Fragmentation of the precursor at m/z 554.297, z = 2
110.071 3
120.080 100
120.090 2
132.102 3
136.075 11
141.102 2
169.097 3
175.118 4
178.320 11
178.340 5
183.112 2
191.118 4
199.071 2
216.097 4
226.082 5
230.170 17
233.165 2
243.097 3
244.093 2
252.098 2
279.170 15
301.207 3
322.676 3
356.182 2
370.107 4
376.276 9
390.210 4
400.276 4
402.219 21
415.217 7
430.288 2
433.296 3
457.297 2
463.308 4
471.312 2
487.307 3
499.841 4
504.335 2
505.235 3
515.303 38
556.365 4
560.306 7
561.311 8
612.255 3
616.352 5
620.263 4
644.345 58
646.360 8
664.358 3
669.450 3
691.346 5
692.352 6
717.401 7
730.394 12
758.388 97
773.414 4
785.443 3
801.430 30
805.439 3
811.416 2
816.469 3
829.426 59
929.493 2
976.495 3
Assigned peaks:
ion	m/z
y1	132.10
y2	279.17
b2	402.22
b3	515.30
b4	644.35
b5	758.39
b6	829.43
b7	976.50
b6-18	811.42
a3	487.31
a4	616.35
a5	730.39
a6	801.43
internal EN-28	216.10
internal EN-18	226.08
internal EN	244.09
immonium F	120.08
intact tag	230.17
Best match: (+229.16)-GDLENAFL (very high, 99%)
Modifications: a TMT 6/10/11-plex tag on the N-terminus
Theoretical neutral mass: 1106.5811 Da
Intensity explained: 72%
Precursor neutral mass: 1106.579 Da

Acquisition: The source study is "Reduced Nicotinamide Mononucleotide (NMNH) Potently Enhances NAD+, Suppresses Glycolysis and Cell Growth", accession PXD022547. The sample is from Homo sapiens. Digest: trypsin. Acquisition: HCD on Orbitrap Fusion Lumos.